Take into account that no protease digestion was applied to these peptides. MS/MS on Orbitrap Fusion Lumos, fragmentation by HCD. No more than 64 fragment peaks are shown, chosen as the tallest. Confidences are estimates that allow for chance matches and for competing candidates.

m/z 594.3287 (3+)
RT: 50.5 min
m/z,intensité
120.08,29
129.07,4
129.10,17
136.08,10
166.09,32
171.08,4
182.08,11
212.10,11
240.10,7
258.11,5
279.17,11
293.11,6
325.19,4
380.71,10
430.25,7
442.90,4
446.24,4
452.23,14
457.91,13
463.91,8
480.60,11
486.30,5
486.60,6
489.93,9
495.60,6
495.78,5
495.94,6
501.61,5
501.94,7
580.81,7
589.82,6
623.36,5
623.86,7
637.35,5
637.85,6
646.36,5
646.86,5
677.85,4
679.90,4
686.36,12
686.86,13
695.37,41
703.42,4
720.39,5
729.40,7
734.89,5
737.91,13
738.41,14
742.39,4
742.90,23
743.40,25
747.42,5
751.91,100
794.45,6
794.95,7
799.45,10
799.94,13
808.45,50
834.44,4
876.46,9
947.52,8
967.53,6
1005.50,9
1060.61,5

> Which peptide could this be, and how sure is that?
EQAERKPKPNPNLLF (near certain, 99%)

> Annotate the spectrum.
{"120.08": "imm(F)", "166.09": "y1", "212.10": "internal PN", "240.10": "b2-H2O", "258.11": "b2", "279.17": "y2", "325.19": "internal PNL", "580.81": "b10-H2O++", "589.82": "b10++", "686.36": "b12-H2O++", "686.86": "b12-NH3++", "695.37": "b12++", "742.39": "b6", "742.90": "b13-H2O++", "743.40": "b13-NH3++", "751.91": "b13++", "799.45": "b14-H2O++", "799.94": "b14-NH3++", "808.45": "b14++", "967.53": "b8"}
Probable co-eluting peptide: KLLNYAPLEK, 2+, precursor 594.85. Ions: b6 703.42, y6 720.39, y8 947.52, y9 1060.61